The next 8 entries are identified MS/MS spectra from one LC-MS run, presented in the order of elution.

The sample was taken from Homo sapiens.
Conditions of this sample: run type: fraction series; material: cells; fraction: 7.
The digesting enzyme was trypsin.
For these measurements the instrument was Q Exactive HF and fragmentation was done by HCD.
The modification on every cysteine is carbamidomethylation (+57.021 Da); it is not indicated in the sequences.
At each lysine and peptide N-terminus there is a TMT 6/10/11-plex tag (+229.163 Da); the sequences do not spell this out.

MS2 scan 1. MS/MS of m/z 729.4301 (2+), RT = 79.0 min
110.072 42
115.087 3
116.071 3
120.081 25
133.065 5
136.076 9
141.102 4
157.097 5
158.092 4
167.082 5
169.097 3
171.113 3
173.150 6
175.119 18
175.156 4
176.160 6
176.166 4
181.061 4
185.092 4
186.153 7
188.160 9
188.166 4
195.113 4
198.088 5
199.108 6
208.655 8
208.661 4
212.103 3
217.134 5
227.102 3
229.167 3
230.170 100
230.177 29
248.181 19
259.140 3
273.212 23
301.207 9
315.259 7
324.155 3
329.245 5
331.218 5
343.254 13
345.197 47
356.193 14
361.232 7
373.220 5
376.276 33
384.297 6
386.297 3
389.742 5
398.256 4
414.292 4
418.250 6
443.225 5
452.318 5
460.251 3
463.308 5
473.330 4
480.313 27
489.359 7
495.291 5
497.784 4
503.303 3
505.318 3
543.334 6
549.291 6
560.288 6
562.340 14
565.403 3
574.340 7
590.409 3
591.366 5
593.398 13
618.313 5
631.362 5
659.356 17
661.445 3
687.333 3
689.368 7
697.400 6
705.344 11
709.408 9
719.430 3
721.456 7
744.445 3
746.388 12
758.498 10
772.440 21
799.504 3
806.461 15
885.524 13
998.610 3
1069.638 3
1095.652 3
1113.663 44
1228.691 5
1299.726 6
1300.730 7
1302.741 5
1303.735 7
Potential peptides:
1. N(+0.98)GTGVLILSPTR: 99%
Chemical formula: C61[13C]4H113N16[15N]O20 | Error: +0.3 ppm | Bonds covered: 8 of 11 | Taxon: Homo sapiens
Fragment annotation: {"y1-NH3": 158.092, "y1": 175.119, "intact tag": 230.170, "y2-NH3": 259.140, "b1": 345.197, "y3-NH3": 356.193, "y3": 373.220, "y4-NH3": 443.225, "y4": 460.251, "b4": 560.288, "a5": 631.362, "b5": 659.356, "a6": 744.445, "b6": 772.440, "y7": 799.504, "b7": 885.524, "b8": 998.610, "y11-H2O": 1095.652, "y11": 1113.663}

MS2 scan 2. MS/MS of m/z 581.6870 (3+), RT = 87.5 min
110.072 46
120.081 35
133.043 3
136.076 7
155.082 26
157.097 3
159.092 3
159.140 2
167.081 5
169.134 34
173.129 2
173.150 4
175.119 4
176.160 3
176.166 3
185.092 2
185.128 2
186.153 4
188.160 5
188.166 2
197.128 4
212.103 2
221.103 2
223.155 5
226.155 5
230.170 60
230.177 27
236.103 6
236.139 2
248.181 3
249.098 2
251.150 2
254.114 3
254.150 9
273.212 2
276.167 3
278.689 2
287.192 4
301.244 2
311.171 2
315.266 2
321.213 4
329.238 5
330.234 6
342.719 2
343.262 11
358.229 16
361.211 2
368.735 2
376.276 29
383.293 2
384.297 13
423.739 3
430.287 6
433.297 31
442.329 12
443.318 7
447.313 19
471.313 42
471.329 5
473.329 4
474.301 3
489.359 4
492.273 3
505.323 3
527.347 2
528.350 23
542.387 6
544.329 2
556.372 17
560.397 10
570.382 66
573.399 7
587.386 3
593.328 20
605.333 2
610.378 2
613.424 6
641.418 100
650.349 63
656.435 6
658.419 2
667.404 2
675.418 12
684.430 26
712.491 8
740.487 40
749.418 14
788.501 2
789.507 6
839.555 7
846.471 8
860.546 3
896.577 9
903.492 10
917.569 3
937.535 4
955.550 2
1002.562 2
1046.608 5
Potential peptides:
1. GALVAVVGPVGCGK isolated at M+1: 99%
Chemical formula: C72[13C]8H138N18[15N]2O20S | Bonds covered: 13 of 13 | Taxon: Homo sapiens
Fragment annotation: {"imm. C(cam)": 133.043, "int GP": 155.082, "int VG": 157.097, "int PV-CO": 169.134, "int AL": 185.128, "int PV": 197.128, "intact tag": 230.170, "int VGP": 254.150, "b1": 287.192, "int GPVG": 311.171, "a2": 330.234, "b2": 358.229, "y1": 376.276, "y6++": 423.739, "y2": 433.297, "a3": 443.318, "b3": 471.313, "a4": 542.387, "b4": 570.382, "y3": 593.328, "a5": 613.424, "b5": 641.418, "y4": 650.349, "a6": 712.491, "b6": 740.487, "y5": 749.418, "b7": 839.555, "y6": 846.471, "b8": 896.577, "y7": 903.492, "y8": 1002.562}

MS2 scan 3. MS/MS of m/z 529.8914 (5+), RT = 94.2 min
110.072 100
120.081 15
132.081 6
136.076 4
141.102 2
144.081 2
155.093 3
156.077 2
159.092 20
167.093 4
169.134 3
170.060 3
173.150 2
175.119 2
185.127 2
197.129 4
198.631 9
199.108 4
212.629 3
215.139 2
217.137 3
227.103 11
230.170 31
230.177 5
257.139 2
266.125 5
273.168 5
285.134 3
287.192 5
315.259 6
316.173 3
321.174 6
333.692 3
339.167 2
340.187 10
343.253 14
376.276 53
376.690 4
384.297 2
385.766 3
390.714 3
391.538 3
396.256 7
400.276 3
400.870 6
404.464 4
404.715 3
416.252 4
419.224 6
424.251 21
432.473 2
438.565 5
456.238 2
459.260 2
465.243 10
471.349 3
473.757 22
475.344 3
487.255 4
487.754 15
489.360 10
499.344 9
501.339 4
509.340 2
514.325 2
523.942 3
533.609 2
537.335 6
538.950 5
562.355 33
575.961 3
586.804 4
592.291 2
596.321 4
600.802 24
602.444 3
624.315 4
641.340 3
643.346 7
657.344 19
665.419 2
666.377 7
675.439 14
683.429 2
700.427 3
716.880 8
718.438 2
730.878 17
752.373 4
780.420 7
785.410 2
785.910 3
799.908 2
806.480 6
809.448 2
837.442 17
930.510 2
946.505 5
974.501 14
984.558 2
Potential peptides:
1. GHLENGHPELFHQLMLWK isolated at M+1: 99%
Chemical formula: C117[13C]8H188N30[15N]2O29S | Bonds covered: 15 of 17 | Taxon: Homo sapiens
Fragment annotation: {"imm. H": 110.072, "imm. F": 120.081, "imm. W": 159.092, "int PE-CO": 199.108, "b2++": 212.629, "int PE": 227.103, "intact tag": 230.170, "int FH-CO": 257.139, "int HQ": 266.125, "y2-NH3++": 273.168, "int FH": 285.134, "b1": 287.192, "b4++": 333.692, "int PEL": 340.187, "y1": 376.276, "b5++": 390.714, "a2": 396.256, "b9+++": 400.870, "b6++": 419.224, "b2": 424.251, "b10+++": 438.565, "int PELF": 487.255, "b7++": 487.754, "a3": 509.340, "b3": 537.335, "y2": 562.355, "b13+++": 575.961, "b9-NH3++": 592.291, "b9++": 600.802, "int PELFH": 624.315, "b10++": 657.344, "b4": 666.377, "y3": 675.439, "b11++": 730.878, "int PELFHQ": 752.373, "b5": 780.420, "y4": 806.480, "a6": 809.448, "b6": 837.442, "a7": 946.505, "b7": 974.501}

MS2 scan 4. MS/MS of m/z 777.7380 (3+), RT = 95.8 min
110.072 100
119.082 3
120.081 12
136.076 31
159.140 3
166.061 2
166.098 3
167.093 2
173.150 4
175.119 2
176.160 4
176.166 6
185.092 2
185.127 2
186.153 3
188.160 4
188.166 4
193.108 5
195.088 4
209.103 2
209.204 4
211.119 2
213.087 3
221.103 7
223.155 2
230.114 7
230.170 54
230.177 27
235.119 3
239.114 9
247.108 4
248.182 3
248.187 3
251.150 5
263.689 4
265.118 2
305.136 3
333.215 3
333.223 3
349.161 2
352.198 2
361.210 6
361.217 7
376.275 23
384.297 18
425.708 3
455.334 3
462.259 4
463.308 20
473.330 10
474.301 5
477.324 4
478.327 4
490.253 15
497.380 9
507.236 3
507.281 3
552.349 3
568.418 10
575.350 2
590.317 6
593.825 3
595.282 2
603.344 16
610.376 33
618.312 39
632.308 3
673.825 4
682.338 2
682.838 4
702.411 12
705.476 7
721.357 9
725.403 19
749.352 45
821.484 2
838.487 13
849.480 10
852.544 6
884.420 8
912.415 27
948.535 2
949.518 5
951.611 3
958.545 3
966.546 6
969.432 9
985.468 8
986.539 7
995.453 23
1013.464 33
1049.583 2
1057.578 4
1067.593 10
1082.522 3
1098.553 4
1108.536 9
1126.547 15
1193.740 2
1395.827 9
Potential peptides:
1. MEQMYTLHTQLDFSK isolated at M+1: 99%
Chemical formula: C98[13C]8H166N22[15N]2O30S2 | Bonds covered: 14 of 14 | Taxon: Homo sapiens
Fragment annotation: {"imm. H": 110.072, "imm. F": 120.081, "imm. Y": 136.076, "int HT-CO": 211.119, "int HT-H2O": 221.103, "y2-H2O++": 223.155, "int TQ": 230.114, "intact tag": 230.170, "int HT": 239.114, "int YT-H2O": 247.108, "int LH": 251.150, "int YT": 265.118, "a1": 333.215, "int TLH": 352.198, "b1": 361.210, "y1": 376.275, "a2": 462.259, "y2": 463.308, "b2": 490.253, "a3": 590.317, "y8-H2O++": 593.825, "y3": 610.376, "b3": 618.312, "b8++": 632.308, "b9-H2O++": 673.825, "a4": 721.357, "y4": 725.403, "b4": 749.352, "y5": 838.487, "a5": 884.420, "b5": 912.415, "y6-H2O": 948.535, "y6-NH3": 949.518, "y6": 966.546, "a6": 985.468, "b6-H2O": 995.453, "b6": 1013.464, "y7-H2O": 1049.583, "y7": 1067.593, "a7": 1098.553, "b7-H2O": 1108.536, "b7": 1126.547}

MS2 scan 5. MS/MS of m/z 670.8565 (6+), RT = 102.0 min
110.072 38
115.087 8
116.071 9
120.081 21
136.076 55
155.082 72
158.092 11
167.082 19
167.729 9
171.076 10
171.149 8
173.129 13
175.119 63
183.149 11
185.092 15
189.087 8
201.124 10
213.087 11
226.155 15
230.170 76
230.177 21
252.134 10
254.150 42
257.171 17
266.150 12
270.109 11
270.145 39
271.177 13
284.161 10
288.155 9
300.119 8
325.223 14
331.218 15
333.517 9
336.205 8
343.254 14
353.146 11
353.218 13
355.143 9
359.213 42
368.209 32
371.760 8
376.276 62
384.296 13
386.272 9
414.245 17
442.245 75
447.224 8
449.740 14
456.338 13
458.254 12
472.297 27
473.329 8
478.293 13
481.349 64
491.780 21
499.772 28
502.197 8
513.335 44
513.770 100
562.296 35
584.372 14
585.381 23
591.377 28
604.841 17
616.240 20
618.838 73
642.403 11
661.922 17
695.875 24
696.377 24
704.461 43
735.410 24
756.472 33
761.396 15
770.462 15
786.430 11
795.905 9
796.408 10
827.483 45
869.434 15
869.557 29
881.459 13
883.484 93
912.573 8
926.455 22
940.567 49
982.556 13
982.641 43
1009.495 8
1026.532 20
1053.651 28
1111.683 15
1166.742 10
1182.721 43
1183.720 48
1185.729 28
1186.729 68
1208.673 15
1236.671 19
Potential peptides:
1. RPHDYQPLPGMSENPSVYVPGVVSTVVPDSAHK isolated at M+2: 99%
Chemical formula: C174[13C]8H283N45[15N]2O53S | Bonds covered: 17 of 32 | Taxon: Homo sapiens
Fragment annotation: {"imm. H": 110.072, "imm. Y": 136.076, "intact tag": 230.170, "int VPG": 254.150, "y2++": 257.171, "int PSV-H2O": 266.150, "int VST-H2O": 270.145, "int PSV": 284.161, "int VST": 288.155, "int PDS": 300.119, "y4++": 336.205, "int VPGV": 353.218, "b4++": 368.209, "y1": 376.276, "b1": 386.272, "y6++": 442.245, "int PSVY": 447.224, "b5++": 449.740, "y7++": 491.780, "int PGMSE": 502.197, "y2": 513.335, "b6++": 513.770, "b7++": 562.296, "y3": 584.372, "int PGMSEN": 616.240, "b8++": 618.838, "b10++": 695.875, "b10++ M+1": 696.377, "b4": 735.410, "b11++": 761.396, "y5": 786.430, "b12-H2O++": 795.905, "b12-H2O++ M+1": 796.408, "b13++": 869.434, "y6": 883.484, "b14++": 926.455, "y7": 982.556, "b6": 1026.532, "a8": 1208.673, "b8": 1236.671}

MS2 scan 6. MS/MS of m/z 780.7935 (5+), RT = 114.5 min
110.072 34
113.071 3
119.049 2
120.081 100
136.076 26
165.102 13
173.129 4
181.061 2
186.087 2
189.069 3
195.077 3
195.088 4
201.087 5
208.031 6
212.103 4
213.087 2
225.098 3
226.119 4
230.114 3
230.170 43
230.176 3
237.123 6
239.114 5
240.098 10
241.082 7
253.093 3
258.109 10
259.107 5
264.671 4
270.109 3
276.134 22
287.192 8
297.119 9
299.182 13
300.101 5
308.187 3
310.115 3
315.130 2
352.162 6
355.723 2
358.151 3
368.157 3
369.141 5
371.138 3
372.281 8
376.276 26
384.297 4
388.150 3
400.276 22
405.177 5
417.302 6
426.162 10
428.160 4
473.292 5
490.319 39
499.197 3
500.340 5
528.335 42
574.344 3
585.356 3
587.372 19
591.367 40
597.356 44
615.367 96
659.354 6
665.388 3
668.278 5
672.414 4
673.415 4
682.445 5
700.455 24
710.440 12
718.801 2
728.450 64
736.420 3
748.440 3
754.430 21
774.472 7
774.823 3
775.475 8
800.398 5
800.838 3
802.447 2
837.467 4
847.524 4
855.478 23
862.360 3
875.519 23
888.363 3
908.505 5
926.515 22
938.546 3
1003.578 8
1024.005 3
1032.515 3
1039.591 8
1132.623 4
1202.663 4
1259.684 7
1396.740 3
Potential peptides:
1. GLQSIFQEQGMAESVHTWQDHGYLATYTNK isolated at M+2: 99%
Chemical formula: C168[13C]8H263N43[15N]2O53S | Bonds covered: 19 of 29 | Taxon: Homo sapiens
Fragment annotation: {"imm. H": 110.072, "imm. F": 120.081, "imm. Y": 136.076, "int QG": 186.087, "int GM": 189.069, "int HG": 195.088, "int AE": 201.087, "int DH-CO": 225.098, "int QE-CO": 230.114, "intact tag": 230.170, "int HT": 239.114, "int QE-H2O": 240.098, "int DH": 253.093, "int QE": 258.109, "int FQ": 276.134, "b1": 287.192, "int EQG-H2O": 297.119, "int DHG": 310.115, "int EQG": 315.130, "int HGY": 358.151, "a2": 372.281, "y1": 376.276, "b2": 400.276, "int FQE": 405.177, "y2-NH3": 473.292, "y2": 490.319, "a3": 500.340, "b3": 528.335, "y3-NH3": 574.344, "a4": 587.372, "y3": 591.367, "b4-H2O": 597.356, "b4": 615.367, "a5": 700.455, "b5-H2O": 710.440, "b5": 728.450, "y4-H2O": 736.420, "y4": 754.430, "y5-H2O": 837.467, "a6": 847.524, "y5": 855.478, "b6": 875.519, "y6-H2O": 908.505, "y6": 926.515, "b7": 1003.578, "y15-NH3++": 1024.005, "y15++": 1032.515, "y7": 1039.591, "b8": 1132.623, "y8": 1202.663, "y9": 1259.684, "y10": 1396.740}

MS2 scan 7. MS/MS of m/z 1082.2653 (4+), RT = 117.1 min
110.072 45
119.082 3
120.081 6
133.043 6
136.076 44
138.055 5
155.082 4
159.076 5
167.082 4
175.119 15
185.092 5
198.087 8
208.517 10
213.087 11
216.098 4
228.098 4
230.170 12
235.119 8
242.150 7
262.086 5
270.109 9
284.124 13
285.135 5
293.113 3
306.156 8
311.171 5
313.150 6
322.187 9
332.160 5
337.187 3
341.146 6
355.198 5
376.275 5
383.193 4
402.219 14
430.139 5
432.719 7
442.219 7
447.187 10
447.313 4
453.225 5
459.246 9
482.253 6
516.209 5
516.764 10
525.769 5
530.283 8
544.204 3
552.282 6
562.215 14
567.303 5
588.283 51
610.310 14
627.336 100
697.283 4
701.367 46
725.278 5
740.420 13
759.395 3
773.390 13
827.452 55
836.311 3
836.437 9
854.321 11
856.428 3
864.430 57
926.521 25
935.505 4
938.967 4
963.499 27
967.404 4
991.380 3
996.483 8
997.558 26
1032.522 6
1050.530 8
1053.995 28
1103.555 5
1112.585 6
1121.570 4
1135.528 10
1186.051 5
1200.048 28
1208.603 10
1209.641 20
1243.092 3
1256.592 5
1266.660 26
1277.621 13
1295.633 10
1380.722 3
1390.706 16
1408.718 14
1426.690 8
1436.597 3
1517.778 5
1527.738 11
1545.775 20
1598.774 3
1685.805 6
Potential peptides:
1. GDADLYVSASSLHPSFDDYELQSATCGPDAVSIPAHFR isolated at M+1: 99%
Chemical formula: C187[13C]4H283N48[15N]O64S | Bonds covered: 33 of 37 | Taxon: Homo sapiens
Fragment annotation: {"imm. H": 110.072, "imm. F": 120.081, "imm. C(cam)": 133.043, "imm. Y": 136.076, "int GP": 155.082, "int SA": 159.076, "int PS-H2O": 167.082, "y1": 175.119, "int PS": 185.092, "int QS-H2O": 198.087, "int PD": 213.087, "int QS": 216.098, "intact tag": 230.170, "int HP": 235.119, "int LQ": 242.150, "int TC": 262.086, "int GPD": 270.109, "int PDA": 284.124, "int HF": 285.135, "int YE": 293.113, "int PAH": 306.156, "y2": 322.187, "int PSF": 332.160, "int GPDA": 341.146, "int PDAV": 383.193, "b2": 402.219, "int CGPD": 430.139, "y3-NH3": 442.219, "int PSFD": 447.187, "int PAHF": 453.225, "y3": 459.246, "y4": 530.283, "int PSFDD": 562.215, "b4": 588.283, "y5-NH3": 610.310, "y5": 627.336, "b5": 701.367, "int PSFDDY": 725.278, "y6": 740.420, "b13++": 773.390, "y7": 827.452, "a6": 836.437, "b15-H2O++": 856.428, "b6": 864.430, "y8": 926.521, "a7": 935.505, "b16++": 938.967, "b7": 963.499, "b17++": 996.483, "y9": 997.558, "b8-H2O": 1032.522, "b8": 1050.530, "b18++": 1053.995, "b9-H2O": 1103.555, "y10": 1112.585, "b9": 1121.570, "b19++": 1135.528, "b20++": 1200.048, "b10": 1208.603, "y11": 1209.641, "b21++": 1256.592, "y12": 1266.660, "b11-H2O": 1277.621, "b11": 1295.633, "a12": 1380.722, "b12-H2O": 1390.706, "b12": 1408.718, "y13": 1426.690, "a13": 1517.778, "y14": 1527.738, "b13": 1545.775, "y15": 1598.774, "y16": 1685.805}

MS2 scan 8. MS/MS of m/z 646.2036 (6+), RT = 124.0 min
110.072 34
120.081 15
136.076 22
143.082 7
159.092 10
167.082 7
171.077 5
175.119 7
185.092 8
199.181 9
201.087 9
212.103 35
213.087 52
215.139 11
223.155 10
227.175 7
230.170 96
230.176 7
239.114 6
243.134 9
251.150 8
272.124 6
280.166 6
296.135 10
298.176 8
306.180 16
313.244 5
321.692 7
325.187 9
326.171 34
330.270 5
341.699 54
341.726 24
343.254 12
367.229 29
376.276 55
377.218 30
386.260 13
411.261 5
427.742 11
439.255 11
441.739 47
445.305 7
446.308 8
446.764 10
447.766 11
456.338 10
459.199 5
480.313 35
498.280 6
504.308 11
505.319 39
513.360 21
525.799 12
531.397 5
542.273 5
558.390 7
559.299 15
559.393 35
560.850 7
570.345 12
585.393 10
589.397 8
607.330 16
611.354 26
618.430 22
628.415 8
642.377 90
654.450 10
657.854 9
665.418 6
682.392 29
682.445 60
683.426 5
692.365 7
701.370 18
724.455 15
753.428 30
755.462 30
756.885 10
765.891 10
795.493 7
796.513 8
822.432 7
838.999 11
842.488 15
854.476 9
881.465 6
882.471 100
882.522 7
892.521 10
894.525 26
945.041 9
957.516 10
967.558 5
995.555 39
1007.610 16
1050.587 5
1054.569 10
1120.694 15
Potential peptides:
1. HLMAAEIPNIKPDILIIESTYGTHIHEK isolated at M+1: 99%
Chemical formula: C168[13C]12H291N40[15N]3O48S | Bonds covered: 20 of 27 | Taxon: Homo sapiens
Fragment annotation: {"imm. H": 110.072, "imm. Y": 136.076, "int AA": 143.082, "int PD-CO": 185.092, "int IL-CO": 199.181, "int AE": 201.087, "int PN": 212.103, "int PD": 213.087, "int EI-CO": 215.139, "int HI-CO": 223.155, "int IL": 227.175, "intact tag": 230.170, "int TH": 239.114, "int EI": 243.134, "int HI": 251.150, "int AAE": 272.124, "int GTH": 296.135, "y5+++": 298.176, "b3++": 306.180, "y3++": 321.692, "int IPN": 325.187, "int PDI": 326.171, "b4++": 341.699, "b1": 367.229, "y1": 376.276, "b5++": 377.218, "int PDIL": 439.255, "b6++": 441.739, "y5++": 446.764, "int YGTH": 459.199, "b2": 480.313, "b7++": 498.280, "y2": 505.319, "y7++": 525.799, "int KPD": 570.345, "int NIK": 585.393, "y8++": 607.330, "b3": 611.354, "y3": 642.377, "y9++": 657.854, "b4": 682.392, "int PNIK": 682.445, "int IKPD": 683.426, "y10-H2O++": 692.365, "y10++": 701.370, "b5": 753.428, "y4": 755.462, "y11-H2O++": 756.885, "y11++": 765.891, "y12++": 822.432, "b11++": 838.999, "a6": 854.476, "b6": 882.471, "y5": 892.521, "int PNIKPD": 894.525, "b13++": 945.041, "a7": 967.558, "b7": 995.555, "y7": 1050.587}